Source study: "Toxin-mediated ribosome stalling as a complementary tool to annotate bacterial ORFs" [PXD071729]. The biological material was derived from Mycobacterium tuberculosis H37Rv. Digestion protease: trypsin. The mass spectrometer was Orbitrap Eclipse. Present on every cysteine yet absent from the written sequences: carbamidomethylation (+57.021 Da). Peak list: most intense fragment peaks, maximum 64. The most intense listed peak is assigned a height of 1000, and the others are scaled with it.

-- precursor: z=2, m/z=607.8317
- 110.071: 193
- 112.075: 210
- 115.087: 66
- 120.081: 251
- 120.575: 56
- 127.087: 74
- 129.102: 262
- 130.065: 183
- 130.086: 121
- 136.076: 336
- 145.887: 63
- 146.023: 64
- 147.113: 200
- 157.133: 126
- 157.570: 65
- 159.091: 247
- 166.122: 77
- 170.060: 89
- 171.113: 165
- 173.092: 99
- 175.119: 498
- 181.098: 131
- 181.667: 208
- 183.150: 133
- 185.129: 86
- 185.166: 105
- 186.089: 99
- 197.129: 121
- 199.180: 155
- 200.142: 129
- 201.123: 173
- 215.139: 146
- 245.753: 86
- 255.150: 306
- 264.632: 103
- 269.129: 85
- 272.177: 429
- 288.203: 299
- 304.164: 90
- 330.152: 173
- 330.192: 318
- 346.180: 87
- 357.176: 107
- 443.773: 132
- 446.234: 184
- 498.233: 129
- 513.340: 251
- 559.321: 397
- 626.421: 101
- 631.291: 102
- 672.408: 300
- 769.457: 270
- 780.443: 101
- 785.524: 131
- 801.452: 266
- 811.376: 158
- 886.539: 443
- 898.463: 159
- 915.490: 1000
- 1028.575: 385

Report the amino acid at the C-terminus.
It is arginine (R).

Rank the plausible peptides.
WLNELIAAER
ID confidence: 99%

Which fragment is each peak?
W immonium 159.091; y1 175.119; a2 272.177; y2 304.164; internal-LNE 357.176; y4 446.234; y5 559.321; y6 672.408; y7 801.452; y8-NH3 898.463; y8 915.490; y9 1028.575

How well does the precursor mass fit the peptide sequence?
Theoretical m/z 607.8300; mass error +2.7 ppm.